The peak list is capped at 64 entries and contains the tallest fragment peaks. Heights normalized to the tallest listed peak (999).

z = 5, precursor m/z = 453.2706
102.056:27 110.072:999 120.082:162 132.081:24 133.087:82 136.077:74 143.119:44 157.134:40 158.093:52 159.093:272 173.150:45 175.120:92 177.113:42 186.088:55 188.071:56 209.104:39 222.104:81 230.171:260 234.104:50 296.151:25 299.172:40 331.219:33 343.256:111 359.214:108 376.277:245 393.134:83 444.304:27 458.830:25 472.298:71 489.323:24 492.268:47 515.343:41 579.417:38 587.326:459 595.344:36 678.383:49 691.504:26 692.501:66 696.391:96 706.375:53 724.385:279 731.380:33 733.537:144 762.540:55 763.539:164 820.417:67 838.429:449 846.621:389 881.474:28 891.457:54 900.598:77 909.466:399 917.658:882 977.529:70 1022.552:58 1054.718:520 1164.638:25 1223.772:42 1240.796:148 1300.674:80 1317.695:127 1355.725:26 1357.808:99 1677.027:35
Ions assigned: 102.056 (immonium E), 110.072 (immonium H), 158.093 (NA-28 internal), 159.093 (immonium W), 186.088 (NA internal), 209.104 (HA internal), 230.171 (tag ion), 299.172 (NAL internal), 331.219 (a1), 359.214 (b1), 376.277 (y1), 444.304 (a2), 472.298 (b2), 587.326 (b3), 696.391 (a4), 706.375 (b4-18), 724.385 (b4), 733.537 (y2), 820.417 (b5-18), 838.429 (b5), 846.621 (y3), 881.474 (a6), 891.457 (b6-18), 909.466 (b6), 917.658 (y4), 1022.552 (b7), 1054.718 (y5), 1223.772 (y6-17), 1240.796 (y6)
Ranked matches: {"[+229.1629]-ELDHNALWHALK[+229.1629]K[+229.1629]": "firm, 99%"}
Molecular formula: C96[13C]12H171N24[15N]3O25; Calculated monoisotopic mass: 2261.3253 Da; Share of listed intensity explained: 74%; Source protein: Large ribosomal subunit protein bL25 (rplY, Q0KEP9); Residues: 40-52; Species: Cupriavidus necator; Peptide ends: one end was not made by the enzyme; Order not fixed by the main ion series: none

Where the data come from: Material from Cupriavidus necator H16 was analysed. The study examines how Cupriavidus necator H16 responds to nitrogen limitation, which induces PHA bioplastic production. Cells were grown 48 h in minimal gluconate medium with full or limited ammonium. They were compared by expression proteomics and by TMT-labelled thermal proteome profiling of intact cells across a heat gradient. Enzymatic digestion was performed using trypsin. Source instrument: Q Exactive. Multiply charged fragments may be listed at their singly charged m/z, since the data were charge-deconvoluted.